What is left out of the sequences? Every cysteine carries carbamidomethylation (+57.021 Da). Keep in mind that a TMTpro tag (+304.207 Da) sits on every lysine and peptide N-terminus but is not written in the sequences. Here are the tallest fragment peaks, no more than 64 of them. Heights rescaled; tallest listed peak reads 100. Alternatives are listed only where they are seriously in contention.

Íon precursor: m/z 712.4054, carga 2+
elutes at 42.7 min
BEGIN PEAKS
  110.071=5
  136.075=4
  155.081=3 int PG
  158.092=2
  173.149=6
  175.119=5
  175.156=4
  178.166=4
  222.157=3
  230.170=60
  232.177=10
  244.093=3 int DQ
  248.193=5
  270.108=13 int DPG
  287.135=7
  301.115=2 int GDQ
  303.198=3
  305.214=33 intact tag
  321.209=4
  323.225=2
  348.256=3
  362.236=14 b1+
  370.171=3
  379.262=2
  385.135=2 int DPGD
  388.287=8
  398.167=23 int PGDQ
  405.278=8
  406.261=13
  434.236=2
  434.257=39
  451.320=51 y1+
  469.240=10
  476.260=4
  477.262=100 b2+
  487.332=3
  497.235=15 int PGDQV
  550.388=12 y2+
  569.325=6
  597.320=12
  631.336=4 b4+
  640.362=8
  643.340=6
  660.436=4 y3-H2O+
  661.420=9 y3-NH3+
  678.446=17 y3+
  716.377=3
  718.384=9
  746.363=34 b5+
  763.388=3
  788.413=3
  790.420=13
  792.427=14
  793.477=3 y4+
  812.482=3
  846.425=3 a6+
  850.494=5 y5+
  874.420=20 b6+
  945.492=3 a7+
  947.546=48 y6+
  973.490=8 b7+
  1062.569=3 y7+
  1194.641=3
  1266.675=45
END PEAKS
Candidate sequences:
#1 GDPGDQVK, 99%
Mods: only the fixed ones; Chemical formula: C49[13C]14H104N12[15N]4O20; Precursor error: -0.1 ppm; Bond coverage: 7 of 7; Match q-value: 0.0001; Protein match: Constitutive coactivator of PPAR-gamma-like protein 1 (FAM120A, Q6A0A9); Neutral mass: 1422.796 Da; Residues the ladder does not order: none

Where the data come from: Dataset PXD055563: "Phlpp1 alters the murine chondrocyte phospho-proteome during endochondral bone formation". Organism of origin: Mus musculus. Sample conditions: material: chondrocytes; extract: total protein (unenriched); fraction: 08. Protease for the digest: trypsin. Spectrometer: Orbitrap Fusion Lumos.